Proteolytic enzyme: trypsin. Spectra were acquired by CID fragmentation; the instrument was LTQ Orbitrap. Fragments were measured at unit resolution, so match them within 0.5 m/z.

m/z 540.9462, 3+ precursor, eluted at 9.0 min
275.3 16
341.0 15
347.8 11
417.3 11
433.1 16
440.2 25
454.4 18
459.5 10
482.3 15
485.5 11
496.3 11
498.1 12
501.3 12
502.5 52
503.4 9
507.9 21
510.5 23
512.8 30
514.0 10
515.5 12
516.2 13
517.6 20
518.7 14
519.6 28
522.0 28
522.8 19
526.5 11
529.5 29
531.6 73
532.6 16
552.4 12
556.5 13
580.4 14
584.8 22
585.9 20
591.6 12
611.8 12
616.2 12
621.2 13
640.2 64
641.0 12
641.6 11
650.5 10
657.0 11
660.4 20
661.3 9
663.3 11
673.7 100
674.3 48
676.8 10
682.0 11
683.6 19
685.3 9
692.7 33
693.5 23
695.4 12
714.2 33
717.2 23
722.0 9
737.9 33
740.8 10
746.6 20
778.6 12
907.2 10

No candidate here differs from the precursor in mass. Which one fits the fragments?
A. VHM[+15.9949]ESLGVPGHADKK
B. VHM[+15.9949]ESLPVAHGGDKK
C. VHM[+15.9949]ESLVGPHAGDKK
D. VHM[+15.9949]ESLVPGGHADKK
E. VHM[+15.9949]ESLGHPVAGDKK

Option E.

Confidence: 98%
Ions assigned: 275.3 (y2) | 454.4 (b8^2+) | 502.5 (b9^2+ or y10-H2O^2+) | 552.4 (b10^2+) | 616.2 (b12^2+) | 673.7 (b13^2+) | 692.7 (y13^2+) | 714.2 (y7) | 737.9 (b14^2+)